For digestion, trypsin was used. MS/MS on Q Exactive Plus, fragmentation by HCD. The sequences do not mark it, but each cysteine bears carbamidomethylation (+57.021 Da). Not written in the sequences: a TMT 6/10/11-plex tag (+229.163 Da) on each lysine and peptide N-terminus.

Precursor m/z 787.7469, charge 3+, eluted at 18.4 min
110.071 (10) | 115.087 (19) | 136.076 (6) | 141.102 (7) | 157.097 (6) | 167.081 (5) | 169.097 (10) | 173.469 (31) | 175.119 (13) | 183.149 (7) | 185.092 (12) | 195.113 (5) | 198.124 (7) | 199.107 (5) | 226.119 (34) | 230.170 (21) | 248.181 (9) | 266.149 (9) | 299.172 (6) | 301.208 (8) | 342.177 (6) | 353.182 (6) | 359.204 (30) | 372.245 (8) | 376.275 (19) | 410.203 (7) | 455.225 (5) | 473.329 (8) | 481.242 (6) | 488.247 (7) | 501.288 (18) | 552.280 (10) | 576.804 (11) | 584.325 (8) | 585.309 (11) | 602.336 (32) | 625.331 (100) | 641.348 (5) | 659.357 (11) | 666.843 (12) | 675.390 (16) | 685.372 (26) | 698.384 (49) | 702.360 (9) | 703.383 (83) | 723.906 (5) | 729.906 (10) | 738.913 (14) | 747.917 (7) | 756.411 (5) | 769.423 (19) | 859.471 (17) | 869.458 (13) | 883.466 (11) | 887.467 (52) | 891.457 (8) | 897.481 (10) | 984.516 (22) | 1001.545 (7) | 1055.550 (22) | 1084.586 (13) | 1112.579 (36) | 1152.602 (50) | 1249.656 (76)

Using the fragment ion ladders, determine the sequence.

Precursor record: m/z 787.7469 | charge 3+ | neutral mass 2360.219 Da.

For the y series, read from the C-terminus and start from water plus a proton (19.018):
y1 175.119: +156.101 = R
y3 359.204: +184.085 = tentatively P + S, order unknown
y4 488.247: +129.043 = E
y6 698.384: +210.137 = tentatively L/I + P, order unknown
y7 769.423: +71.039 = A
y8 897.481: +128.058 = Q
y10 1055.550: +158.069 = tentatively A + S, or G + T, order unknown
y11 1152.602: +97.052 = P
y12 1249.656: +97.054 = P
From the last y ion to the intact peptide (MH+): 1111.57 = a gap that this step does not resolve

b series, N-terminal residue first, counted from a proton (1.007):
b1 301.208: +300.201 = A with the terminal +229.16
b2 372.245: +71.037 = A
b3 501.288: +129.043 = E
b4 602.336: +101.048 = T
b5 703.383: +101.047 = T
b7 887.467: +184.084 = tentatively P + S, order unknown
b8 984.516: +97.049 = P
b9 1112.579: +128.063 = Q

These steps get as far as AAETT<gap 184.084>PQPP<gap 158.069>QA<gap 210.137>E<gap 184.085>R, leaving the gaps open.

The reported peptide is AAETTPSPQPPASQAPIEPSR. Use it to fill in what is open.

Gap 184.084 -> PS (184.085)
Gap 158.069 -> AS (158.069)
Gap 210.137 -> PI (210.137)
Gap 184.085 -> PS (184.085)
Whole peptide: calculated 2360.217 Da, measured 2360.219.

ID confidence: very strong, 99%
Fragment annotation: int(PA-CO) at 141.102 | int(PS-CO) at 157.097 | int(PS-H2O) at 167.081 | int(PA) at 169.097 | y1 at 175.119 | int(PS) at 185.092 | int(PP) at 195.113 | int(PQ-CO) at 198.124 | int(TP) at 199.107 | int(PQ) at 226.119 | cleaved tag at 230.170 | int(PPA) at 266.149 | b1 at 301.208 | y3-NH3 at 342.177 | int(PPAS) at 353.182 | y3 at 359.204 | b2 at 372.245 | int(PSPQ) at 410.203 | int(PASQA) at 455.225 | int(PPASQ) at 481.242 | y4 at 488.247 | b3 at 501.288 | int(PPASQA) at 552.280 | y11++ at 576.804 | b4-H2O at 584.325 | b4 at 602.336 | y12++ at 625.331 | a5 at 675.390 | b5-H2O at 685.372 | y6 at 698.384 | b5 at 703.383 | y7 at 769.423 | a7 at 859.471 | b7-H2O at 869.458 | b7 at 887.467 | y8 at 897.481 | b8 at 984.516 | y10 at 1055.550 | a9 at 1084.586 | b9 at 1112.579 | y11 at 1152.602 | y12 at 1249.656